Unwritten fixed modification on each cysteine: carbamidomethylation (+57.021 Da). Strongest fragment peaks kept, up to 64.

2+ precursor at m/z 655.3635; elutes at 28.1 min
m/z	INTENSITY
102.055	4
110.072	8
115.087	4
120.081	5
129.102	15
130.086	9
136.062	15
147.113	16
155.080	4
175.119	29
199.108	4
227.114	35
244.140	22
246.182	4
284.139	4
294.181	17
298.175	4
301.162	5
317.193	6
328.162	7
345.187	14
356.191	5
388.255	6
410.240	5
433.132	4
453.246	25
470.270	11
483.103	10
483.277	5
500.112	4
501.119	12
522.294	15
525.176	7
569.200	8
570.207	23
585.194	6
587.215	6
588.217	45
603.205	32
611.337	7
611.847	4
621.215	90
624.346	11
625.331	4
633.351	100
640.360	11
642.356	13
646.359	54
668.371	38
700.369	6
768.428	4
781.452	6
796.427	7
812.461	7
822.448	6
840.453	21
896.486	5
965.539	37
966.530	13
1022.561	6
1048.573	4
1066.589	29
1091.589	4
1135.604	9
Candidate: SRTPSLPTPPTR (99%)
Modifications: none; Molecular formula: C56H96N18O18; Monoisotopic mass: 1308.7150 Da; Precursor error: -1.9 ppm; Bonds covered: 7 of 11; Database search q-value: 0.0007; Protein match: Microtubule-associated protein tau (MAPT, P10636); Residues: 527-538; Measured neutral mass: 1308.712 Da; Stretches of unproven order: P4-S5, P7-T8, P9-T11
Labelled peaks:
ion	m/z
y_1	175.12
y_4	470.27
y_6	668.37
y_7	781.45
y_9	965.54
y_9++	483.28
y_10	1066.59
y_11++	611.85
b_2	244.14
b_3	345.19
b_6	642.36
b_8	840.45
b_11	1135.60
y_3-NH3	356.19
y_4-NH3	453.25
y_10-H2O	1048.57
b_2-NH3	227.11
b_3-NH3	328.16
b_6-H2O	624.35
b_6-NH3	625.33
b_8-H2O	822.45
a_3	317.19
a_8	812.46
p-H2O++	646.36
TP internal	199.11
PSL internal	298.18

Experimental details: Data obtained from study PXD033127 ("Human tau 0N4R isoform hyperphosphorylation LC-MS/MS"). The sample was sourced from Homo sapiens. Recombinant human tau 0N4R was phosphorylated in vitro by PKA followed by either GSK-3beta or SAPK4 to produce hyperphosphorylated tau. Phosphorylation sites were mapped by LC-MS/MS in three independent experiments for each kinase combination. The sample: material: recombinant tau 0N4R protein; genotype: wild type tau; treatment: PKA then GSK-3beta phosphorylation. Proteins were subjected to digestion with trypsin. MS/MS acquired on Q Exactive.